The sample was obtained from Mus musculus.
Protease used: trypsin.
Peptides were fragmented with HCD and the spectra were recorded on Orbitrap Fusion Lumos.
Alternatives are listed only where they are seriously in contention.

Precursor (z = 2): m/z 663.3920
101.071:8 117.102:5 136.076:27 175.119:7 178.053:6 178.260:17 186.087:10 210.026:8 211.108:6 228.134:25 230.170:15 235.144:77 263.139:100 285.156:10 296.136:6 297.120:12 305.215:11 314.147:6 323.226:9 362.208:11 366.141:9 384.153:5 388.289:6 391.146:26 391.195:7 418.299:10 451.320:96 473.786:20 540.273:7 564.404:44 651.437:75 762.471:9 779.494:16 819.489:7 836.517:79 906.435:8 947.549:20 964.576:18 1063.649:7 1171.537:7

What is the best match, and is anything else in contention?
VYVQGQSLK[TMTpro]
Match confidence: 0.99

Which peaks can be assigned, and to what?
immonium Q at 101.071 | immonium Y at 136.076 | internal QG at 186.087 | internal VQ at 228.134 | a2 at 235.144 | b2 at 263.139 | internal VQG at 285.156 | whole tag at 305.215 | internal QGQ at 314.147 | b3 at 362.208 | internal YVQ at 391.195 | y1 at 451.320 | y6-H2O^2 at 473.786 | y2 at 564.404 | y3 at 651.437 | y4-NH3 at 762.471 | y4 at 779.494 | y5-NH3 at 819.489 | y5 at 836.517 | y6-NH3 at 947.549 | y6 at 964.576 | y7 at 1063.649

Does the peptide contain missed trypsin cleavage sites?
The peptide contains none.

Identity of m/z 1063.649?
Identity of m/z 1063.649: y7 - the last 7 residues (VQGQSLK), charge 1+.